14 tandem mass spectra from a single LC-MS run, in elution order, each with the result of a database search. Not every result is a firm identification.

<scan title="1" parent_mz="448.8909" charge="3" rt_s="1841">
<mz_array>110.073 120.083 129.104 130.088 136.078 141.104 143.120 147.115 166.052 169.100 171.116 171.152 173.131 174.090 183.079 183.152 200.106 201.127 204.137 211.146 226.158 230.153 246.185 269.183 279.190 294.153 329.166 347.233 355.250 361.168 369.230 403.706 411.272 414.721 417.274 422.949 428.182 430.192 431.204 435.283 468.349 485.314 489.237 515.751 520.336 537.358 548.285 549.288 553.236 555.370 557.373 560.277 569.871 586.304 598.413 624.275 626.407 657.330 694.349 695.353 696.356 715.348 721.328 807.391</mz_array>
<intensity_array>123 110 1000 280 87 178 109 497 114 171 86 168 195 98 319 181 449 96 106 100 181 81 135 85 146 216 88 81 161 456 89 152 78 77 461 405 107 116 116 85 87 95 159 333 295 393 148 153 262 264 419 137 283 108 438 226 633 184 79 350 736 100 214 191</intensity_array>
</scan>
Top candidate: NSISDIEHQSSK
ID confidence: high
Precursor error: +14.2 ppm
Bond coverage: 5 of 11
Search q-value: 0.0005
Protein match: Cell division protein DivIB (divIB, A0A7Z8CY94)
Protein positions: 232-243
Identified fragments: y_1-H2O (129.104), y_1 (147.115), y_9++ (515.751), y_1-NH3 (130.088), imm(H) (110.073), y_5 (586.304), y_6 (715.348), a_2 (174.090), y_7++ (414.721)
Probably mixed in: RVVISAPASGDM[+15.9949]K (3+, m/z 449.58): y_2 (294.153), b_3 (355.250), y_5 (553.236), b_5 (555.370), y_6 (624.275), b_6 (626.407), y_7 (721.328)

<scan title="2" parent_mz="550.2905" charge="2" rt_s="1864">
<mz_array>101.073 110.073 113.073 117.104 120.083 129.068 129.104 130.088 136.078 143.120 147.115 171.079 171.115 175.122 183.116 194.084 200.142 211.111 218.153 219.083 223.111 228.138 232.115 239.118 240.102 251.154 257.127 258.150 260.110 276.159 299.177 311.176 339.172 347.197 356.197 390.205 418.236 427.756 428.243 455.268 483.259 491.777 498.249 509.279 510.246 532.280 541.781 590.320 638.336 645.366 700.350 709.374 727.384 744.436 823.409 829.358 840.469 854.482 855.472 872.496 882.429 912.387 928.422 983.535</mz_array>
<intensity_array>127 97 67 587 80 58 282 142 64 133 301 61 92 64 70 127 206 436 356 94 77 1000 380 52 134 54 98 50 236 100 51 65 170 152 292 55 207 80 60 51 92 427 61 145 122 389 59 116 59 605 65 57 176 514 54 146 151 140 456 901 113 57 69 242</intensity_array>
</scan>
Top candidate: C[+57.0215]VLHSIGDAK
ID confidence: very high
Precursor error: +15.7 ppm
Bond coverage: 6 of 9
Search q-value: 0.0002
Identified fragments: a_2 (232.115), y_2 (218.153), y_1 (147.115), y_1-H2O (129.104), b_2 (260.110), y_2-H2O (200.142), y_7 (727.384), y_8 (840.469), y_1-NH3 (130.088), y_6 (590.320), b_8 (882.429), imm(H) (110.073), precursor-NH3++ (541.781), y_7-H2O (709.374), y_4 (390.205)
Probably mixed in: VQQVLNAAEK (2+, m/z 550.32): b_2 (228.138), y_2 (276.159), y_3 (347.197), b_3 (356.197), y_4 (418.236), b_4 (455.268), y_5 (532.280), y_6 (645.366), y_7 (744.436), y_8 (872.496)

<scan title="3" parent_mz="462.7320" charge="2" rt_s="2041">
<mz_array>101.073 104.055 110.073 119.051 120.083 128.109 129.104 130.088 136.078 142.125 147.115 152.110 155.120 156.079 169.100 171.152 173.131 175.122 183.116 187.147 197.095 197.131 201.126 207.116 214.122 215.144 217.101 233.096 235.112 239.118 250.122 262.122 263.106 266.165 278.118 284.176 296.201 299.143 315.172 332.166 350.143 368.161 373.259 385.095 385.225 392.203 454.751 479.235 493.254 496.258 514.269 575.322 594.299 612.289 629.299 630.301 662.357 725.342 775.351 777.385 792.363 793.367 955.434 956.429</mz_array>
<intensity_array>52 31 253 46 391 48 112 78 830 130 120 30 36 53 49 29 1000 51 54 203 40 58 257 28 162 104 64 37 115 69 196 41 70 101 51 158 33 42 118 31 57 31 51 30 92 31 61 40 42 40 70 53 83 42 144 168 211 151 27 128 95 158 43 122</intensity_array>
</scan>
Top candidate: FDSSDVVR
ID confidence: high
Precursor error: +15.8 ppm
Bond coverage: 5 of 7
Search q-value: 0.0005
Identified fragments: imm(F) (120.083), y_6 (662.357), y_7 (777.385), a_2 (235.112), b_2 (263.106), b_3 (350.143), y_5 (575.322), y_1 (175.122), y_3 (373.259)
Probably mixed in: SLMTTGGMK (2+, m/z 463.23): y_1 (147.115), b_2 (201.126), b_3 (332.166), y_4 (392.203), y_5 (493.254), y_6 (594.299), y_7 (725.342)

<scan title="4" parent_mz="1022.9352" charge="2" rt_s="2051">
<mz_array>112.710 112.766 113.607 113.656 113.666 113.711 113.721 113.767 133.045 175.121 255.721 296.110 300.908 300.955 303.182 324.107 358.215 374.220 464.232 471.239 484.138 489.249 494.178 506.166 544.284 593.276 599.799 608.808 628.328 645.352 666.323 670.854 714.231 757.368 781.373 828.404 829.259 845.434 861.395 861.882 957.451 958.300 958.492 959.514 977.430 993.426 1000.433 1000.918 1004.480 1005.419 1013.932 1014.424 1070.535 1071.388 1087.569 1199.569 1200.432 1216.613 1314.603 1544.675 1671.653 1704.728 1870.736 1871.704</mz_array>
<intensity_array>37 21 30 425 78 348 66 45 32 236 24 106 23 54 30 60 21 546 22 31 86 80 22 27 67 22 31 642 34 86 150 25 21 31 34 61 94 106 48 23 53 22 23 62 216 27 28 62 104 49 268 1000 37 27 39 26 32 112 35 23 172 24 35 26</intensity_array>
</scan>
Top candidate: C[+57.0215]YC[+57.0215]TEDELEAERDAQR
ID confidence: very high
Precursor error: +14.5 ppm
Bond coverage: 12 of 15
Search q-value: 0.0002
Protein match: Glutamate--tRNA ligase (gltX, A0AAW8RAL4)
Protein positions: 108-123
Identified fragments: precursor-NH3++ (1014.424), y_10++ (608.808), y_3 (374.220), precursor-H2O++ (1013.932), y_1 (175.121), b_13 (1671.653), y_11++ (666.323), y_10 (1216.613), a_2 (296.110), y_7 (845.434), b_6 (829.259), y_5 (645.352), b_3 (484.138), y_4 (489.249), y_9++ (544.284), y_7-NH3 (828.404), b_2 (324.107), y_8-NH3 (957.451), y_14++ (861.395), y_9 (1087.569), y_9-NH3 (1070.535), b_15 (1870.736), y_11-NH3 (1314.603), y_5-NH3 (628.328), y_13++ (781.373), a_1 (133.045), b_9 (1200.432), y_10-H2O++ (599.799), y_4-H2O (471.239), y_6-NH3 (757.368), y_2 (303.182), int C[+57.0215]TED (506.166), b_8 (1071.388), y_10-NH3 (1199.569), y_14-NH3 (1704.728), b_7 (958.300), b_5 (714.231)

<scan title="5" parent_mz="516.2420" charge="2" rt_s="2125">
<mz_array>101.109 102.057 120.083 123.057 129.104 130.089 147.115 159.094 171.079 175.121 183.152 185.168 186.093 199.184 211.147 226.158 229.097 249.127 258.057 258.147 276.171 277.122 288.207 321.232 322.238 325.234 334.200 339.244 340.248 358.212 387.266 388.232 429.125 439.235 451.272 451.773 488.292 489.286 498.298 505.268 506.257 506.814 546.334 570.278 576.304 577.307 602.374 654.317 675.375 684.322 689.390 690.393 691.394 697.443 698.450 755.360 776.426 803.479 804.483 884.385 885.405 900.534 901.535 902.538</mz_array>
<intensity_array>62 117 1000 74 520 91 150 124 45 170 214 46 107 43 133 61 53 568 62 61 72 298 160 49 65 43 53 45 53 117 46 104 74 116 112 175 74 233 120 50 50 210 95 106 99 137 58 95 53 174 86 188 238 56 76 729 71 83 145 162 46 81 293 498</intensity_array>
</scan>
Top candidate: FEANMYTR
ID confidence: very high
Precursor error: +14.8 ppm
Bond coverage: 6 of 7
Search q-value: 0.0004
Identified fragments: imm(F) (120.083), y_6 (755.360), a_2 (249.127), b_2 (277.122), y_5 (684.322), y_1 (175.121), imm(E) (102.057), y_3 (439.235), y_4 (570.278), y_2 (276.171)

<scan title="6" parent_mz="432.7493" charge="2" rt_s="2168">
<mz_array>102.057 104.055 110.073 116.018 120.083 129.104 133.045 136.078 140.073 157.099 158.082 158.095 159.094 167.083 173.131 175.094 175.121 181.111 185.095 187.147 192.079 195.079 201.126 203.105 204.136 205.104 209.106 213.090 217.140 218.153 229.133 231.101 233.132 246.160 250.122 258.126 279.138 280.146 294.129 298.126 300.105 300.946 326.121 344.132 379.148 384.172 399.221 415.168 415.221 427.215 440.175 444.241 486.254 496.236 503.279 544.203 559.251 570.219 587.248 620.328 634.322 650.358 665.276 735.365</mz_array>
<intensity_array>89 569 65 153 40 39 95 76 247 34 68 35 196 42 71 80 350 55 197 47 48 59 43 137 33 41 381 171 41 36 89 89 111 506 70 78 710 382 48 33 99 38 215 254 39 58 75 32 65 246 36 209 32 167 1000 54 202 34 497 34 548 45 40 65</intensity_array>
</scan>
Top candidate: LTFVEQK
ID confidence: moderate
Identified fragments: y_4 (503.279), a_2 (187.147), y_5 (650.358), imm(F) (120.083), y_4-NH3 (486.254)

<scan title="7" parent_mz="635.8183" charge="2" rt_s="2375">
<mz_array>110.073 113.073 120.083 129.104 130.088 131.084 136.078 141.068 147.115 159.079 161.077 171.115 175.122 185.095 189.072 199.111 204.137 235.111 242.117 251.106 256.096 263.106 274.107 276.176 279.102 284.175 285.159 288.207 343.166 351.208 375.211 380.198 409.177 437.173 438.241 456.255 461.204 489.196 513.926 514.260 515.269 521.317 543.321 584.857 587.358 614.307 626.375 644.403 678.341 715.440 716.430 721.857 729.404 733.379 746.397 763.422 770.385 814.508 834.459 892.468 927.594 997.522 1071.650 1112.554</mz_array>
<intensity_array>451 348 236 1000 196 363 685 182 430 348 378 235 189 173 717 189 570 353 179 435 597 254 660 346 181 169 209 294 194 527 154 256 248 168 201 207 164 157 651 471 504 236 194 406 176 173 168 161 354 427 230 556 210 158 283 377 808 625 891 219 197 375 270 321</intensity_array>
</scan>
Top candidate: ASDYAQNGIFKG
ID confidence: very high
Precursor error: +18.2 ppm
Bond coverage: 7 of 11
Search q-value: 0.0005
Protein match: Tautomerase (CKN69_08835, A0A4R9CJ71)
Protein positions: 48-59
Identified fragments: y_8 (834.459), imm(Y) (136.078), b_3 (274.107), b_3-H2O (256.096), y_2 (204.137), y_3 (351.208), y_7 (763.422), y_9 (997.522), a_2 (131.084), b_2 (159.079), y_10 (1112.554), y_7-NH3 (746.397), a_4 (409.177), imm(F) (120.083), y_5 (521.317), int NGI (285.159), b_2-H2O (141.068), b_4 (437.173)
Probably mixed in: TPGSIVAIRPMK (2+, m/z 635.38): y_1 (147.115), b_2 (199.111), b_4 (343.166), y_3 (375.211), b_5 (456.255), y_5 (644.403), y_6 (715.440), y_7 (814.508), y_8 (927.594), y_10 (1071.650)

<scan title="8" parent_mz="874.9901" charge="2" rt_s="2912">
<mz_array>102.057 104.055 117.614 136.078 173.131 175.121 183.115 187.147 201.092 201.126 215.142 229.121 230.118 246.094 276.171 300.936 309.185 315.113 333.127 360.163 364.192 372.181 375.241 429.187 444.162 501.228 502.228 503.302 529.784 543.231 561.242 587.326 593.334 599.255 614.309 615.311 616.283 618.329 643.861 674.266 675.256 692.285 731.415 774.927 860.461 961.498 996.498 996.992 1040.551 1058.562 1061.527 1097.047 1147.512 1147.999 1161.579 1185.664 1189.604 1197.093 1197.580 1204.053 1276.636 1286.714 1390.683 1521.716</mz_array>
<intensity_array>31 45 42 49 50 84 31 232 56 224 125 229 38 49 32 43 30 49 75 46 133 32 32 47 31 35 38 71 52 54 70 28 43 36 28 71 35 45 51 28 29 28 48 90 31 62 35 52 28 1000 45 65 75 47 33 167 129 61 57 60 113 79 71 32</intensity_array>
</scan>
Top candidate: TVYVTPDKELVESLR
ID confidence: high
Precursor error: +17.2 ppm
Bond coverage: 6 of 14
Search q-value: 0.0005
Protein match: Rqc2 homolog RqcH (rqcH, A0A2R8A0A1)
Protein positions: 552-566
Identified fragments: b_2 (201.126), y_10 (1185.664), b_3 (364.192), y_13++ (774.927), y_1 (175.121), y_11 (1286.714), y_11++ (643.861), a_2 (173.131), imm(Y) (136.078), y_10++ (593.334), y_3 (375.241), b_2-H2O (183.115), imm(E) (102.057)
Probably mixed in: VEMNSMPTELDQVTR (2+, m/z 875.42): b_2 (229.121), y_2 (276.171), b_3 (360.163), y_4 (503.302), b_5 (561.242), y_5 (618.329), b_6 (692.285), y_6 (731.415), y_7 (860.461), y_9 (1058.562), y_10 (1189.604), y_11 (1276.636), y_12 (1390.683), y_13 (1521.716)

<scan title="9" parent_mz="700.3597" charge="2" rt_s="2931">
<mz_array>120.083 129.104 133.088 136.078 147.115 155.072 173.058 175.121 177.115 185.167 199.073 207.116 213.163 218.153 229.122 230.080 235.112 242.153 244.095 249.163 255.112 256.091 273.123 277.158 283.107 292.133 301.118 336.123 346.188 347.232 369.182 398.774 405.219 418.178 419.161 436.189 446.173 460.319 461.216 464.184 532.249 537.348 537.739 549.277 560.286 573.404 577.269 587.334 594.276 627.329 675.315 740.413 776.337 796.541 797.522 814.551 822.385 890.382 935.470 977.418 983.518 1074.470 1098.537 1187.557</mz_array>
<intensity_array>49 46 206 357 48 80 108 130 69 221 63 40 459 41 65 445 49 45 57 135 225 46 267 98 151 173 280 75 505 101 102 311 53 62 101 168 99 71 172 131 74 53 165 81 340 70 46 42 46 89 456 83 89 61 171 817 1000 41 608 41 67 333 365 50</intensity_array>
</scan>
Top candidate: IDSTGWLSHLDR
ID confidence: high
Precursor error: +11.2 ppm
Bond coverage: 5 of 11
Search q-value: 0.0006
Identified fragments: y_2-NH3 (273.123), y_1 (175.121), y_5 (627.329), y_6 (740.413), y_8 (983.518), b_2 (229.122)
Probably mixed in: GDGAYLFDVDGNR (2+, m/z 699.83): b_2 (173.058), b_3 (230.080), b_4 (301.118), y_3 (346.188), y_4 (461.216), b_5 (464.184), y_5 (560.286), b_6 (577.269), y_6 (675.315), y_7 (822.385), y_8 (935.470), y_9 (1098.537)

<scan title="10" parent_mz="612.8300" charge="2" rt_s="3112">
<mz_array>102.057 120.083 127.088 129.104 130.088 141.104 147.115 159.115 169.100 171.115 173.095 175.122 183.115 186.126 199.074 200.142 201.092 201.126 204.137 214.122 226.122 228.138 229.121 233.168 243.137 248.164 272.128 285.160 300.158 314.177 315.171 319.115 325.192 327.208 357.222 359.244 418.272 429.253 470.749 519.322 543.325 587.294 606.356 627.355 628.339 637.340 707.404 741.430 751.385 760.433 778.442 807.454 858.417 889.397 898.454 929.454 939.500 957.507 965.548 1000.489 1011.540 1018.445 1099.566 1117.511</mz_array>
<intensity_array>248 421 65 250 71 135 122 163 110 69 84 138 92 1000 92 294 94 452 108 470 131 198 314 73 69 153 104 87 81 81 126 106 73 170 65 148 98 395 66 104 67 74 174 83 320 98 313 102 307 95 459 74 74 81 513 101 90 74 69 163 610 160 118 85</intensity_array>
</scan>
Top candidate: NVLFNYDLAR
ID confidence: very high
Precursor error: +12.7 ppm
Bond coverage: 6 of 9
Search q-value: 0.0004
Protein match: DNA primase (dnaG, A0A7Z8G463)
Protein positions: 252-261
Identified fragments: a_2 (186.126), y_8 (1011.540), y_7 (898.454), b_2 (214.122), imm(F) (120.083), b_6 (751.385), b_3 (327.208), y_3 (359.244), y_1 (175.122), y_5 (637.340), int DLA (300.158)
Probably mixed in: ANKAELIESVATSTGLTK (3+, m/z 611.68): y_1 (147.115), y_2 (248.164), y_4 (418.272), y_5 (519.322), y_6 (606.356), b_6 (627.355), y_7 (707.404), y_8 (778.442)

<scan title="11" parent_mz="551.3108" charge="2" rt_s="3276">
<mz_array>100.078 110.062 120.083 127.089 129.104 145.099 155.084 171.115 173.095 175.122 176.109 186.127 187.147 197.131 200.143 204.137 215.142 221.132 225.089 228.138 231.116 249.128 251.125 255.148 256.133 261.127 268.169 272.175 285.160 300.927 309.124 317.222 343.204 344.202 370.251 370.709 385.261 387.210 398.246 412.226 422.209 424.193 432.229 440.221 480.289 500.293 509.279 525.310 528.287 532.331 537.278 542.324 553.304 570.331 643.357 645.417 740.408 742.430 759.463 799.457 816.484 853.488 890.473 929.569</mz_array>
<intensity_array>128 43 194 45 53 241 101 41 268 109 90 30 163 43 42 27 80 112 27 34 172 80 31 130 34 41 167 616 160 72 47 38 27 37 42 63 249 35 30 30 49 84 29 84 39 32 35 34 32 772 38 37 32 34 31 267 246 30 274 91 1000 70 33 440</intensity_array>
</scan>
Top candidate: FTLPYYLGK
ID confidence: high
Precursor error: +14.9 ppm
Bond coverage: 6 of 8
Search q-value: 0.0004
Identified fragments: y_6 (740.408), imm(F) (120.083), b_2-H2O (231.116), a_2 (221.132), b_2 (249.128), y_7 (853.488), y_6++ (370.709), y_1-H2O (129.104), y_4 (480.289), y_3 (317.222), b_3-H2O (344.202), y_5 (643.357), y_2-H2O (186.127), y_2 (204.137)

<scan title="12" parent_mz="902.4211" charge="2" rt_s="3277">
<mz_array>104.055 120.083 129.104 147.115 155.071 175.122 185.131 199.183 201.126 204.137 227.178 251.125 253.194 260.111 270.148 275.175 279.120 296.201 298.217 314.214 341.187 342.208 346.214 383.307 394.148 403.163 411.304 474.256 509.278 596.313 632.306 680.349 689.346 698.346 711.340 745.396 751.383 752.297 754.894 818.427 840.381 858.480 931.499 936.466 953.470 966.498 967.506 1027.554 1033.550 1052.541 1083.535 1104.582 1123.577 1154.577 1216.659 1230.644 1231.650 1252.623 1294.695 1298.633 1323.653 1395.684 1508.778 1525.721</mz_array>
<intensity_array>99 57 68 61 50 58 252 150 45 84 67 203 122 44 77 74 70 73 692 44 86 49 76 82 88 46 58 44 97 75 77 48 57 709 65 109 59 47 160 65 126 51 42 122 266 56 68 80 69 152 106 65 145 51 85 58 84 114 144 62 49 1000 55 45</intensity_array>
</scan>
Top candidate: MFDSAEAVIEDSYAAGK
ID confidence: very high
Precursor error: +13.5 ppm
Bond coverage: 15 of 16
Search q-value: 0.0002
Protein match: 2,3-bisphosphoglycerate-independent phosphoglycerate mutase (gpmI, A0A2R7ZYQ7)
Protein positions: 212-228
Identified fragments: y_9 (953.470), a_2 (251.125), y_10 (1052.541), y_11 (1123.577), y_8 (840.381), y_12 (1252.623), imm(M) (104.055), y_5 (509.278), b_3 (394.148), y_2 (204.137), y_4 (346.214), y_6 (596.313), y_3 (275.175), b_2 (279.120), y_1-H2O (129.104), y_7 (711.340), y_1 (147.115), imm(F) (120.083), y_13 (1323.653), int VIE (342.208), b_7 (752.297), y_15 (1525.721)

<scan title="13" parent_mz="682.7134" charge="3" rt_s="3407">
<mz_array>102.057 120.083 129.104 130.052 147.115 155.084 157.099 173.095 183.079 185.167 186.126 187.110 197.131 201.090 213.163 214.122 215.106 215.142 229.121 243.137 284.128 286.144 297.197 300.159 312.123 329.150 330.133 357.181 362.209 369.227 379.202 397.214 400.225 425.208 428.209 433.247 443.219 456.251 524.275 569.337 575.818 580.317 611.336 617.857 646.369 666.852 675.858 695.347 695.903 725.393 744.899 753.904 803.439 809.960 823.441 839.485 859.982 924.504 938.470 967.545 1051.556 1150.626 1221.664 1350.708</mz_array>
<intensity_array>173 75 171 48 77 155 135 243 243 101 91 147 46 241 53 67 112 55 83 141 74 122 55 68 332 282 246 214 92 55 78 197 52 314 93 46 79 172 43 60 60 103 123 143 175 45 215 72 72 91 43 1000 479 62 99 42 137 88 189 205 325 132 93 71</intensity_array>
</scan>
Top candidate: DVNVVEVGPGIGALTEHLAR
ID confidence: high
Precursor error: +13.6 ppm
Bond coverage: 8 of 19
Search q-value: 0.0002
Protein match: Ribosomal RNA small subunit methyltransferase A (rsmA, A0A2R8A3H1)
Protein positions: 52-71
Identified fragments: b_3-NH3 (312.123), b_3 (329.150), y_9 (967.545), y_13++ (646.369), imm(E) (102.057), a_2 (187.110), y_12++ (617.857), b_2 (215.106), y_14++ (695.903), y_16++ (809.960), y_7 (839.485)
Probably mixed in: EAELVGVEAVIDKDFASQK (3+, m/z 683.37): y_1 (147.115), b_2 (201.090), b_3 (330.133), y_3 (362.209), y_4 (433.247), b_4 (443.219), y_5 (580.317), y_6 (695.347), y_7 (823.441), y_8 (938.470), y_9 (1051.556), y_10 (1150.626), y_11 (1221.664), y_12 (1350.708)

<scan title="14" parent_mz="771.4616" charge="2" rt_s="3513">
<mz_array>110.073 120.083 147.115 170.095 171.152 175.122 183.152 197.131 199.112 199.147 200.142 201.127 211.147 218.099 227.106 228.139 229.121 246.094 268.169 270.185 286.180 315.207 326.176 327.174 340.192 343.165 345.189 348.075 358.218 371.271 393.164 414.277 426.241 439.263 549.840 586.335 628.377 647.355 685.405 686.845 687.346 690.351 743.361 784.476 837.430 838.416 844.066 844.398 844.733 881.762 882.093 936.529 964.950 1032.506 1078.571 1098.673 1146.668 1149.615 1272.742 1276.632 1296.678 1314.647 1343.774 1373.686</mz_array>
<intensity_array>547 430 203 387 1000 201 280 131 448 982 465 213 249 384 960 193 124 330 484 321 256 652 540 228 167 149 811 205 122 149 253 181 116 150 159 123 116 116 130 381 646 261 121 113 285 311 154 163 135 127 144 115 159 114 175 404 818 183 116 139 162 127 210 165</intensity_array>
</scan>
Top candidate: VVASSPFLLDVVPAK
ID confidence: very high
Precursor error: +14.4 ppm
Bond coverage: 7 of 14
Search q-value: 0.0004
Identified fragments: a_2 (171.152), b_2 (199.147), y_3 (315.207), int VPA (268.169), y_2-H2O (200.142), imm(F) (120.083), y_10 (1098.673), b_3 (270.185), y_2-NH3 (201.127), y_13 (1343.774), y_1 (147.115), y_4 (414.277), y_10++ (549.840), int ASSP (343.165), int PFLLDV (685.405), int PFLLD (586.335), int PFL (358.218), y_6 (628.377), b_5-H2O (426.241), y_12 (1272.742)

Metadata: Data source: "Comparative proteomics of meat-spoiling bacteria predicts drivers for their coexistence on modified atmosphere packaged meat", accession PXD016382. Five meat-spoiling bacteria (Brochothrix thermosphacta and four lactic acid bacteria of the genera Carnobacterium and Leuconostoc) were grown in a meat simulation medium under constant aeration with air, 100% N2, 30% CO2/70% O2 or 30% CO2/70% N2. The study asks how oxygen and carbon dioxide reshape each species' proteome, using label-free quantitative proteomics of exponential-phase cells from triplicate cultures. The protease here was trypsin. Instrument = Q Exactive HF-X; fragmentation = HCD.